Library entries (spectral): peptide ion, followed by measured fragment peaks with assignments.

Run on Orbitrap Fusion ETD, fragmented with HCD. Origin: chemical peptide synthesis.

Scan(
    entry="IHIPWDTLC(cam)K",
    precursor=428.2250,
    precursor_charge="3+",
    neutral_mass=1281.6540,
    peakList=[(110.07,1733,"H immonium"),(120.08,1532),(129.10,1130,"y1-H2O"),(130.07,5371),(133.04,1270,"C(cam) immonium"),(136.08,875),(141.10,1093),(147.11,1021,"y1"),(159.09,6455,"W immonium"),(166.06,1593),(169.10,1114),(183.15,1223,"int(IP-CO)"),(187.09,1699),(211.14,1393,"int(IP)"),(223.15,1832,"a2"),(234.12,1526),(251.15,10000,"b2"),(253.65,4846),(261.14,1886),(274.12,791,"int(LC(cam))"),(279.15,851),(289.13,1006,"y2-H2O"),(307.14,8638,"y2"),(310.19,5791),(312.15,940),(324.19,895,"b5^2"),(364.23,9800,"b3"),(368.90,797),(372.21,6157),(376.20,6099),(420.23,4080,"y3"),(451.21,1121,"y7-H2O^2"),(506.30,790),(521.27,5684,"y4"),(575.33,5859),(618.29,3311,"y5-H2O"),(619.29,913,"y5-H2O isotope"),(636.30,5107,"y5"),(646.37,4453),(743.42,2147)]
)
Reliability: almost certain, 99%

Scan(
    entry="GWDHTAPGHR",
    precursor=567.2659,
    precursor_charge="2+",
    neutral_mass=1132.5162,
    peakList=[(110.07,995,"H immonium"),(127.09,3487,"int(PG-CO)"),(129.10,1165),(147.11,720),(155.08,5128,"int(PG)"),(175.12,1481,"y1"),(178.22,3329),(284.12,3203),(335.92,787),(371.15,1365),(379.19,3108,"y7-H2O^2"),(387.26,1236),(388.20,4718,"y7^2"),(435.25,743),(436.71,1228,"y8-H2O^2"),(440.26,1561),(445.71,3191,"y8^2"),(446.22,932,"y8^2 isotope"),(466.25,6368,"y4"),(496.19,1146,"b4"),(537.29,4579,"y5"),(538.28,964),(538.74,4304,"y9^2"),(549.25,1578),(549.75,3248),(557.76,1340),(558.26,10000,"parent-H2O^2"),(597.24,1391,"b5"),(634.32,5303),(638.34,6842,"y6"),(668.27,1436,"b6"),(708.80,821),(726.39,1184),(762.38,2402),(775.39,2831,"y7"),(793.35,1127),(849.40,4474),(883.99,873),(890.42,1599,"y8"),(978.45,1286)]
)
Reliability: almost certain, 99%

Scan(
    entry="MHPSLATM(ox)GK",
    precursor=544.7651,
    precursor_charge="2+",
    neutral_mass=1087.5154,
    peakList=[(110.07,376,"H immonium"),(136.08,214),(166.06,1403),(175.12,129),(177.11,169),(193.11,221),(196.09,405),(204.13,168,"y2"),(221.10,304),(241.11,1627,"a2"),(245.10,143),(252.08,2522),(269.11,10000,"b2"),(351.17,289,"y3"),(366.16,121,"b3"),(369.21,184,"int(PSLA)"),(378.72,116,"y8-CH4SO^2"),(388.22,129,"y4-CH4SO"),(410.71,754,"y8^2"),(447.24,193,"y9-CH4SO^2"),(452.21,394,"y4"),(459.26,161,"y5-CH4SO"),(470.24,324,"y9-H2O^2"),(479.24,622,"y9^2"),(512.76,442,"parent-CH4SO^2"),(523.26,363,"y5"),(535.76,155,"parent-H2O^2"),(599.29,127),(617.30,144,"int(PSLATM(ox))"),(636.33,329,"y6"),(659.37,149,"y7-CH4SO"),(692.33,134),(715.37,353),(723.37,548,"y7"),(738.42,283),(756.42,4202,"y8-CH4SO"),(802.41,463,"y8-H2O"),(804.43,193),(820.42,8965,"y8"),(844.41,159)]
)
Reliability: almost certain, 99%